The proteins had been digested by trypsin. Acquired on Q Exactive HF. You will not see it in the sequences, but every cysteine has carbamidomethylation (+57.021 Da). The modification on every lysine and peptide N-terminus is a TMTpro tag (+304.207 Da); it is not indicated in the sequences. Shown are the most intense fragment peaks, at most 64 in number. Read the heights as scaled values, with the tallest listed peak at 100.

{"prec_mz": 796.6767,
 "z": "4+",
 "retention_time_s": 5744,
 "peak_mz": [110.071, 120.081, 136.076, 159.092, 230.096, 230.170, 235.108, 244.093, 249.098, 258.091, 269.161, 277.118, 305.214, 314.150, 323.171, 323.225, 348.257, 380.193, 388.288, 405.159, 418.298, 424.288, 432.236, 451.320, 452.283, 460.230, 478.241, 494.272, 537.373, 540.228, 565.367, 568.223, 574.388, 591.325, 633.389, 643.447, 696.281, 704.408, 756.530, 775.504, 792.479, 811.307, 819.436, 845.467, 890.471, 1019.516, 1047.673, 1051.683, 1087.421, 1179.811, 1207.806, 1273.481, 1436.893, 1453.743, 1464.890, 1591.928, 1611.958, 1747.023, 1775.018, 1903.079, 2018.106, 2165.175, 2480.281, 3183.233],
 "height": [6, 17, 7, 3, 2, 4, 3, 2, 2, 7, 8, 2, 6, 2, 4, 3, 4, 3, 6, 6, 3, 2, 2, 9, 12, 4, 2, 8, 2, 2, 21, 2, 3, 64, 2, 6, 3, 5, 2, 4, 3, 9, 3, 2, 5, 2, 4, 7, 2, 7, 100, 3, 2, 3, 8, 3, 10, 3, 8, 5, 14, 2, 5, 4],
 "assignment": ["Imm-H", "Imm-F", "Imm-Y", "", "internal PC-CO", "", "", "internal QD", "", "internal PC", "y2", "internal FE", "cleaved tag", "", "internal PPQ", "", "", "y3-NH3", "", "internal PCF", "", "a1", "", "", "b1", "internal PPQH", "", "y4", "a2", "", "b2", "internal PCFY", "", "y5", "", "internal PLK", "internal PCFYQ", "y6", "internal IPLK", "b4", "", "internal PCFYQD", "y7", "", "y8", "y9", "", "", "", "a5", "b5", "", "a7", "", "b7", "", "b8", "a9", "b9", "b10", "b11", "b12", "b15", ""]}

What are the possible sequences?
FIPLKPCFYQDFEADIPPQHL - 99%

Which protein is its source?
Secretory carrier-associated membrane protein 5 (Scamp5, Q9JKE3), residues 14 to 34.

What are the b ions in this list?
b1, b2, b4, b5, b7, b8, b9, b10, b11, b12 and b15.